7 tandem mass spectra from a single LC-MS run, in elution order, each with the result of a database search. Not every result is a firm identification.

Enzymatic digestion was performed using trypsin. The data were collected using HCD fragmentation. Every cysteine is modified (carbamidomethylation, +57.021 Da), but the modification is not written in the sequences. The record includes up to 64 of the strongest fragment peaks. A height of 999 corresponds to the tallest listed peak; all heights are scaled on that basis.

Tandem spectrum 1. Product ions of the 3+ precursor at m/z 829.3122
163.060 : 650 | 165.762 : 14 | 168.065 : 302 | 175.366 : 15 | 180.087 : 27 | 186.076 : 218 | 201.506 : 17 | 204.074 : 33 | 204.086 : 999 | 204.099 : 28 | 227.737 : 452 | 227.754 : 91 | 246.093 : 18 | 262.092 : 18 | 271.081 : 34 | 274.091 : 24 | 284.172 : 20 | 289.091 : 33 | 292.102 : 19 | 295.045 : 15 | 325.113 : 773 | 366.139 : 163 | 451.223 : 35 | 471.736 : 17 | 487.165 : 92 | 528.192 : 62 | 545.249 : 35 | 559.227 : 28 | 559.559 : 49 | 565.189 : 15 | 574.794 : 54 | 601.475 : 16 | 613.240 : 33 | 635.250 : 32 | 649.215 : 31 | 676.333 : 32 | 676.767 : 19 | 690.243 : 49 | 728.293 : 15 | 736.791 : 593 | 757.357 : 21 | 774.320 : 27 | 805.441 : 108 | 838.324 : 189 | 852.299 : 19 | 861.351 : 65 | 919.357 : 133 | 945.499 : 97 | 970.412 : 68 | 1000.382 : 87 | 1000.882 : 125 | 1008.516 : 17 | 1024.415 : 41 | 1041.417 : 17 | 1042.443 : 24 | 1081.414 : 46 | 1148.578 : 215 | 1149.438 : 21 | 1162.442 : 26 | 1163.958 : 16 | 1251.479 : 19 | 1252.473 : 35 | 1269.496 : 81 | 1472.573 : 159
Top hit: MNYSGGDTCHK with an N-glycan of about 1216 Da, composition not settled [90%]
Precursor neutral mass: 2484.915 Da
Ions assigned:
y2 +HK: 284.172
y4 +TC: 545.249
y7 +GGD: 774.320
y8 +S: 861.351
y9 +Y: 1024.415
b2 +MN: 246.093
HexNAc-2H2O: 168.065
HexNAc-H2O: 186.076
HexNAc: 204.086
HexHexNAc: 366.139
Hex2HexNAc: 528.192
Y2³⁺: 559.227
Y3³⁺: 613.240
Y0²⁺: 635.250
Y1²⁺: 736.791
Y2²⁺: 838.324
Y3²⁺: 919.357
Y4²⁺: 1000.382
Y5²⁺: 1081.414
Y0: 1269.496
Y1: 1472.573
Y2³⁺+i: 559.559
Y4²⁺+i: 1000.882

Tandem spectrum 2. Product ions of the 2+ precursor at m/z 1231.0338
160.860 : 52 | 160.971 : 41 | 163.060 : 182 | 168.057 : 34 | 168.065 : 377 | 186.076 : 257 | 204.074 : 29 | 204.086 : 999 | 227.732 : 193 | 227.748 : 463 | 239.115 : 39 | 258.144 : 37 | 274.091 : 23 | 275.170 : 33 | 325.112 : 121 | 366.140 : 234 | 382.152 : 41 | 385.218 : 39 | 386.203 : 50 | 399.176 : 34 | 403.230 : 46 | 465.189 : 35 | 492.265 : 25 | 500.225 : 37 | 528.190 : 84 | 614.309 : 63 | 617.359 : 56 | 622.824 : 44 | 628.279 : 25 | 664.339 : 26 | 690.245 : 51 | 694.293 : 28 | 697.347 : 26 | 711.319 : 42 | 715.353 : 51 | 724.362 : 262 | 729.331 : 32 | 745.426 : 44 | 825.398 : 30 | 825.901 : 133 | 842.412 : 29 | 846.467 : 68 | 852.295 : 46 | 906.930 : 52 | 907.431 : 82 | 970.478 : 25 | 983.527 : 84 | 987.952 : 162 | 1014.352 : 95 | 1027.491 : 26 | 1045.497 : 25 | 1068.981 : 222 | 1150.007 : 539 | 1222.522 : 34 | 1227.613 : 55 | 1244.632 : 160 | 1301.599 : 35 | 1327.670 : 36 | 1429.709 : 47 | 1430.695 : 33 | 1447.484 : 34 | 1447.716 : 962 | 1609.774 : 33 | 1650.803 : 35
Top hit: FN[Glycan:HexNAc2Hex5]HTQTIQQK [90%]
Monoisotopic mass: 2460.0538 Da; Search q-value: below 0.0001; Precursor neutral mass: 2460.053 Da; Stretches of unproven order: F1-N2, Q9-K10
Ions assigned:
y2 +QK: 275.170
y3 +Q: 403.230
y5 +TI: 617.359
y6 +Q: 745.426
y7 +T: 846.467
y8 +H: 983.527
y8²⁺: 492.265
b3 +FNH: 399.176
b4 +T: 500.225
b5 +Q: 628.279
b6 +T: 729.331
b7 +I: 842.412
b8 +Q: 970.478
y2-NH3: 258.144
y3-H2O: 385.218
y3-NH3: 386.203
b3-NH3: 382.152
b6-H2O: 711.319
b7-NH3: 825.398
HexNAc-2H2O: 168.065
HexNAc-H2O: 186.076
HexNAc: 204.086
HexHexNAc: 366.140
Hex2HexNAc: 528.190
Y0²⁺: 622.824
Y1²⁺: 724.362
Y2²⁺: 825.901
Y3²⁺: 906.930
Y4²⁺: 987.952
Y5²⁺: 1068.981
Y0: 1244.632
Y1: 1447.716
Y2: 1650.803
int HT: 239.115
Y3²⁺+i: 907.431

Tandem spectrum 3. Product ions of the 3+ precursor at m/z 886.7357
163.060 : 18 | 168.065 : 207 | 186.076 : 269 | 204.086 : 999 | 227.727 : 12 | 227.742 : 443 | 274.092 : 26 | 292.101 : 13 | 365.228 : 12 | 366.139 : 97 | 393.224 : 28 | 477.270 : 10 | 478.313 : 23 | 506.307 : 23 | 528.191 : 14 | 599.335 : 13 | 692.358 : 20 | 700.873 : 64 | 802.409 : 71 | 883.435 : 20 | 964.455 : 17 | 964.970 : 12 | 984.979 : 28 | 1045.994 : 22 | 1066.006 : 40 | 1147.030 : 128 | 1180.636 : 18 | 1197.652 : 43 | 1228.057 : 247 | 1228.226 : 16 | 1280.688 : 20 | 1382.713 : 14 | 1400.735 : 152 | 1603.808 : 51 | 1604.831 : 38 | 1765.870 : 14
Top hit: VGVHINTTQTK carrying about 1461 Da of N-glycan of unsettled composition [90%]
Precursor neutral mass: 2657.185 Da
Ions assigned:
y4: 477.270
y6 +NT: 692.358
b4: 393.224
b5 +I: 506.307
a4: 365.228
a5: 478.313
HexNAc-2H2O: 168.065
HexNAc-H2O: 186.076
HexNAc: 204.086
HexHexNAc: 366.139
Hex2HexNAc: 528.191
Y0²⁺: 599.335
Y1²⁺: 700.873
Y2²⁺: 802.409
Y3²⁺: 883.435
Y4²⁺: 964.455
Y0: 1197.652
Y1: 1400.735
Y2: 1603.808
Y3: 1765.870

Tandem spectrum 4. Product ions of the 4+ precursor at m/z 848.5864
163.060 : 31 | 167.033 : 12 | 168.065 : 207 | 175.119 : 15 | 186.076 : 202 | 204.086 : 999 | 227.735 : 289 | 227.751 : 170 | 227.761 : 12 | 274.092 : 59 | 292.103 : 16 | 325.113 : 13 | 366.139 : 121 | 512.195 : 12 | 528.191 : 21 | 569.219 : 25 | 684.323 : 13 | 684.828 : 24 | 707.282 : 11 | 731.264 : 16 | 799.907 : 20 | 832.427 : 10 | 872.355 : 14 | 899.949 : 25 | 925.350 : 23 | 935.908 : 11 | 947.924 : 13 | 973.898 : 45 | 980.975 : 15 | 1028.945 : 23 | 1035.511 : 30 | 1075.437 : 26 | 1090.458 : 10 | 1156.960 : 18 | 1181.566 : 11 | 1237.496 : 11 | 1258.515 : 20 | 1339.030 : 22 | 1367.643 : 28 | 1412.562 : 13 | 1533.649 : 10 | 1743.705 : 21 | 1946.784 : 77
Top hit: LTSCATNASMCGDEAR carrying about 1648 Da of N-glycan of unsettled composition [90%]
Precursor neutral mass: 3390.316 Da
Ions assigned:
y1 +R: 175.119
y6: 707.282
y8 +SM: 925.350
HexNAc-2H2O: 168.065
HexNAc-H2O: 186.076
HexNAc: 204.086
HexHexNAc: 366.139
HexHexNAcFuc: 512.195
Hex2HexNAc: 528.191
Y0²⁺: 872.355
Y1²⁺: 973.898
Y2²⁺: 1075.437
Y4²⁺: 1237.496
Y0: 1743.705
Y1: 1946.784

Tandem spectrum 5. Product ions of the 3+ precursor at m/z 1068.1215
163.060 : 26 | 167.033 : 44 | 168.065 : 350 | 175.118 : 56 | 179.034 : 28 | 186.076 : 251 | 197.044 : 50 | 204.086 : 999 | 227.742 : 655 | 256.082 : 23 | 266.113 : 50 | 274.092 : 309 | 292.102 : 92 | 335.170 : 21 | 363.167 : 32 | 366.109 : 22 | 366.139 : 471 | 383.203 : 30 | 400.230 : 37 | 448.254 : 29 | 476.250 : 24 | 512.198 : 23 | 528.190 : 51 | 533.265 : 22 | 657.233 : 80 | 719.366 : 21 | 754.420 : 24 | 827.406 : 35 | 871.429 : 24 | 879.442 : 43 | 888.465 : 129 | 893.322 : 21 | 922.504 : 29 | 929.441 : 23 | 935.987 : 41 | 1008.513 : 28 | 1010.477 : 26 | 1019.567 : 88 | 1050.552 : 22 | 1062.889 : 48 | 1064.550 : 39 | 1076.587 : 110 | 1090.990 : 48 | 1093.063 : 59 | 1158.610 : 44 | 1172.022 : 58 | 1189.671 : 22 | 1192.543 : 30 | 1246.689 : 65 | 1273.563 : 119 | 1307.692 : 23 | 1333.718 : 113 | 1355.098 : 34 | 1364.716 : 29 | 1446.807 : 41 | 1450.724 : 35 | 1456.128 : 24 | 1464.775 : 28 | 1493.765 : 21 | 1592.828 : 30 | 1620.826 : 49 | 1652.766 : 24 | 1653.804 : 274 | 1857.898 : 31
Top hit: SLGNVNFSVSAEAR plus an N-glycan near 1752 Da; its composition is open [90%]
Precursor neutral mass: 3201.343 Da
Ions assigned:
y1 +R: 175.118
y5: 533.265
y7 +SV: 719.366
HexNAc-2H2O: 168.065
HexNAc-H2O: 186.076
HexNAc: 204.086
NeuAc-H2O: 274.092
NeuAc: 292.102
HexHexNAc: 366.139
Hex2HexNAc: 528.190
HexHexNAcNeuAc: 657.233
Y1²⁺: 827.406
Y4²⁺: 1090.990
Y5²⁺: 1172.022
Y0: 1450.724
Y1: 1653.804

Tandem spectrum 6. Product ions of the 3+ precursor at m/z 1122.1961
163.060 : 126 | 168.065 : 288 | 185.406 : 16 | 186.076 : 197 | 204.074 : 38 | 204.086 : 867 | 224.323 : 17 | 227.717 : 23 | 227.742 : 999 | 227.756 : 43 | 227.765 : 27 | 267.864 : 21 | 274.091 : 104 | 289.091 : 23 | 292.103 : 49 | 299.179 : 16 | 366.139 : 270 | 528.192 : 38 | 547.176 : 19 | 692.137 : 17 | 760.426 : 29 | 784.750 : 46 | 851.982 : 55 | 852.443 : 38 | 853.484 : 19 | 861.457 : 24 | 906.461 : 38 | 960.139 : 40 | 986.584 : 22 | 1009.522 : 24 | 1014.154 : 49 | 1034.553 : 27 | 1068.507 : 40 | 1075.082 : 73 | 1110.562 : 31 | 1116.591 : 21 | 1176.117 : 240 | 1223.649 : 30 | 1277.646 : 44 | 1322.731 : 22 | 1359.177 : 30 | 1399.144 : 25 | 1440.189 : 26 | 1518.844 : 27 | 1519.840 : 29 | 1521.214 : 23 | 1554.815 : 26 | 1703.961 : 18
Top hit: VTNLSDPVVLTFQHQPQPK carrying about 1216 Da of N-glycan of unsettled composition [90%]
Precursor neutral mass: 3363.566 Da
Ions assigned:
y8: 1009.522
y9 +T: 1110.562
y10 +L: 1223.649
y11 +V: 1322.731
y13 +PV: 1518.844
y15-NH3²⁺: 852.443
HexNAc-2H2O: 168.065
HexNAc-H2O: 186.076
HexNAc: 204.086
HexHexNAc: 366.139
Hex2HexNAc: 528.192
Y4³⁺: 960.139
Y5³⁺: 1014.154
Y1²⁺: 1176.117
Y2²⁺: 1277.646
y13+i: 1519.840

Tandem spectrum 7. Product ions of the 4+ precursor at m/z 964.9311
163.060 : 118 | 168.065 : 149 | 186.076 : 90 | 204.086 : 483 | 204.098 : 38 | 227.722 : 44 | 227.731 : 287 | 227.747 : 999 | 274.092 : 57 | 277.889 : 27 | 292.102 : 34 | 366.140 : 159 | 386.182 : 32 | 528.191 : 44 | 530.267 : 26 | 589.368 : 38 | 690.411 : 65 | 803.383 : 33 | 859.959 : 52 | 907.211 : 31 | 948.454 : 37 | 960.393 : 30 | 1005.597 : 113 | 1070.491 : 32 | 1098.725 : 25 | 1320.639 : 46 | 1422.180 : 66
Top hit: no confident match
Precursor neutral mass: 3855.695 Da